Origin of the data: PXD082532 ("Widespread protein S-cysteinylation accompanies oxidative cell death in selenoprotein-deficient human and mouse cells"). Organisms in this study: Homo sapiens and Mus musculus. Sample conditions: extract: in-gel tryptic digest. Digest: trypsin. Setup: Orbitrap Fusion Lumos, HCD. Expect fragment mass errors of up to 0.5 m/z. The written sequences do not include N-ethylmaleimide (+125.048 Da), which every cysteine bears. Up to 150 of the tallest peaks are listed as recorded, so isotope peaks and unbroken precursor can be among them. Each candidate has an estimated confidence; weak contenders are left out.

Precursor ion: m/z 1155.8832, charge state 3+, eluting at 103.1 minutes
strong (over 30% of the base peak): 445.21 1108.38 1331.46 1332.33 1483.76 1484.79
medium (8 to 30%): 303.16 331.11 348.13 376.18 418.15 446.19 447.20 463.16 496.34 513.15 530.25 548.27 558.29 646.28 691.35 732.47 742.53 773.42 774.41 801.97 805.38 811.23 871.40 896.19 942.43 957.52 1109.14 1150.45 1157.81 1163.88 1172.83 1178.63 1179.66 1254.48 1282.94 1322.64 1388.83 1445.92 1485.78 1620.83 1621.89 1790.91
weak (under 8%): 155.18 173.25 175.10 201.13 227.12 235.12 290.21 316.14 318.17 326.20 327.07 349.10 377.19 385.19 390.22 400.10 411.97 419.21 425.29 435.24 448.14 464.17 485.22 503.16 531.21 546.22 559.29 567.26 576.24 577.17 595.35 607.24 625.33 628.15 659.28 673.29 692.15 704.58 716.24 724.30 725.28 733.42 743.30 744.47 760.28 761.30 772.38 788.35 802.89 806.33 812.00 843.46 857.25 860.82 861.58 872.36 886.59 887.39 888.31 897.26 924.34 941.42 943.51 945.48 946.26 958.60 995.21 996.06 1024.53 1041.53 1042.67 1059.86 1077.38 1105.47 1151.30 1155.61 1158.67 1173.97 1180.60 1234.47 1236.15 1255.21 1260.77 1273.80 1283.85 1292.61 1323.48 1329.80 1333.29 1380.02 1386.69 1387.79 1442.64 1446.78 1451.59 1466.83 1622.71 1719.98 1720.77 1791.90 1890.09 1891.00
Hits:
1. CFSIDNPGYEPEVVAVHPGGDTVAIGGVDGNVR (99%)
Theoretical neutral mass: 3464.6307 Da
Precursor mass error: -0.8 ppm
Intensity explained: 59%
Backbone bonds with an ion: 23 of 32
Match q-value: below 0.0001
Protein match: WD repeat-containing protein 1 (WDR1, O75083)
Residues: 438-470
Residues the ladder does not order: C1-F2, P11-E12, G20-V23, V28-D29, G30-V32
Ion assignments: y27++ 1331.46, y23++ 1108.38, y16+ 1483.76, y4+ 445.21, y16+ M+1 1484.79, b2+ 376.18, b3+ 463.16, y17+ 1620.83, b4-H2O+ 558.29, y8+ 773.42, a2+ 348.13, y17++ 811.23, y17+ M+1 1621.89, b8-NH3+ 942.43, y26++ 1282.94, y19++ 896.19, y24++ 1172.83, y10+ 957.52, b5+ 691.35, y19+ 1790.91, y4+ M+1 446.19, a4+ 548.27, y25++ 1254.48, y8+ M+1 774.41, y16++ 742.53, y27-NH3++ or y27-H2O++ 1322.64, y17-H2O++ 801.97, y29++ 1445.92, b6+ 805.38, b4+ 576.24, y10+ M+1 958.60, b3+ M+1 464.17, y15+ 1386.69, y1+ 175.10, b2+ M+1 377.19, a1+ 201.13, b8-NH3+ M+1 943.51, y19+ M+1 1791.90, y9+ 886.59, y20++ 945.48, y18+ 1719.98, b6+ M+1 806.33, b5-H2O+ 673.29, y14+ 1329.80, b4-H2O+ M+1 559.29, y20+ 1890.09, b6-NH3+ 788.35, y21++ 995.21, b10-NH3+ 1234.47, b23++ 1255.21, b8-H2O+ 941.42, b9-NH3+ 1105.47, b4+ M+1 577.17, y20+ M+1 1891.00, y6+ 659.28